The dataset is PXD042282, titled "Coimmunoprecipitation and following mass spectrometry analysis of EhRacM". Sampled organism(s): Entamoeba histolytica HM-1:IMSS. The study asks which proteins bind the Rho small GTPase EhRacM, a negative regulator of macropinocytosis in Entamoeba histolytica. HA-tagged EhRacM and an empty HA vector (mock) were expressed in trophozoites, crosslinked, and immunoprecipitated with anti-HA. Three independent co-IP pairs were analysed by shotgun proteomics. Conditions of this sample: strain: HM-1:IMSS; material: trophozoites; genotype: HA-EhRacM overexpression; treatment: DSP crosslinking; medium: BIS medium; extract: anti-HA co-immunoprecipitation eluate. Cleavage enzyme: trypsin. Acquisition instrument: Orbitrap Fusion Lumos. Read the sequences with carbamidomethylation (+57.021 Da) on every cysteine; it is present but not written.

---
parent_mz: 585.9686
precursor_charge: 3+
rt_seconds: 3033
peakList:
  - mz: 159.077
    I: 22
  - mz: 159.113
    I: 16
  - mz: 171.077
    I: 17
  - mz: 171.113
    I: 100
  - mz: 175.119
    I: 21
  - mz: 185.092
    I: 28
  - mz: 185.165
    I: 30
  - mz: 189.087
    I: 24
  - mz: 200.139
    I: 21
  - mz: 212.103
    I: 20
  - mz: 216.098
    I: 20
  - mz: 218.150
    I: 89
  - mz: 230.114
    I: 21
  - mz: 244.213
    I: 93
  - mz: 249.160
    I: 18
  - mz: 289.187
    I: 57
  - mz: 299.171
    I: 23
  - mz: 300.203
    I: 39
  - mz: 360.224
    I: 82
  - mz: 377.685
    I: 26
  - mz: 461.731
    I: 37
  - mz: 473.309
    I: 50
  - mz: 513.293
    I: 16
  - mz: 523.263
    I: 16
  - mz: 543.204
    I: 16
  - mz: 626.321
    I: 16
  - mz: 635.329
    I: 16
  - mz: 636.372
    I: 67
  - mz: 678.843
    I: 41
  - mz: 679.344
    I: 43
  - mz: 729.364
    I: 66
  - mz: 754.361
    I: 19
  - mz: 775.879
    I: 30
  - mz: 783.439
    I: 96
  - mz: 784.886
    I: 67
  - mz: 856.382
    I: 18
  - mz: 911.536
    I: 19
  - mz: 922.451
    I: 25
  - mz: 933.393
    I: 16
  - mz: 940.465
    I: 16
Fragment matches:
y2+ +AK	218.150
y3+ +A	289.187
y4+ +A	360.224
y5+ +I	473.309
y6+ +Y	636.372
y7+ +F	783.439
y8+ +K	911.536
y9++ +N	513.293
y11++ +ED	635.329
y12++ +S	678.843
y13++ +T	729.364
b2+ +GL	171.113
b3+ +Q	299.171
y2-H2O+	200.139
y11-H2O++	626.321
y14-NH3++	784.886
TS-H2O internal	171.077
TS internal	189.087
QT-H2O internal	212.103
QT internal	230.114
y12++ isotope	679.344
Match: GLQTSEDNKFYIAAAK
Assignment confidence: high, 99%
Could also be: -
Molecular formula: C78H122N20O26
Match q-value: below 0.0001
Source protein: Calreticulin (CRT, P83003)
Protein positions: 55-70
Taxon: Entamoeba histolytica
Precursor neutral mass: 1754.884 Da